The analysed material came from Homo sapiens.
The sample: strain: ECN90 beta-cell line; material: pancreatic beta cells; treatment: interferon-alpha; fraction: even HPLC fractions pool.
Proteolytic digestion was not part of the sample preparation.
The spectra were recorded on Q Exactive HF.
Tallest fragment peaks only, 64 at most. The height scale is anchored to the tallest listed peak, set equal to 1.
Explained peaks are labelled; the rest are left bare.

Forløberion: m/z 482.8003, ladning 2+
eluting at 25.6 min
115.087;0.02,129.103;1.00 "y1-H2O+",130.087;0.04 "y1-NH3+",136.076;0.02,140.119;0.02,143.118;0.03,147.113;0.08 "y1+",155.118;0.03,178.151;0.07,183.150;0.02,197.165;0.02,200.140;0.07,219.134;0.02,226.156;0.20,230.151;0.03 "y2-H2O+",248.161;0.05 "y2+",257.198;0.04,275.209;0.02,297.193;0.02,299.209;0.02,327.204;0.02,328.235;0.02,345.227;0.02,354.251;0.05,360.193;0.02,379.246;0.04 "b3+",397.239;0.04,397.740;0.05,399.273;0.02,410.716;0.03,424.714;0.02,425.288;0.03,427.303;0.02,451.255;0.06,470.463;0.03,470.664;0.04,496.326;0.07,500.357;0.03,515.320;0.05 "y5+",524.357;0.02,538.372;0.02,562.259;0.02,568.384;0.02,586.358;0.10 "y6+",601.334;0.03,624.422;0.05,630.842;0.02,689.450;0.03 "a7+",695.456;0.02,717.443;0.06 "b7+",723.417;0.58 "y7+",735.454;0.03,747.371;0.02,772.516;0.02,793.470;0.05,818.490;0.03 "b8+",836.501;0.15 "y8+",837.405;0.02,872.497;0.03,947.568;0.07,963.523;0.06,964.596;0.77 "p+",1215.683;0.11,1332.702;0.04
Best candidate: KIHAGPITK [very strong, 99%]
Mods: none
Formula: C44H77N13O11
Theoretical neutral mass: 963.5866 Da
Error: -0.5 ppm
Explained intensity: 63%
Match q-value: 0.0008
Source protein: 26S proteasome regulatory subunit 10B (PSMC6, P62333)
Residues: 314-322
Taxon: Homo sapiens
Neutral mass: 963.586 Da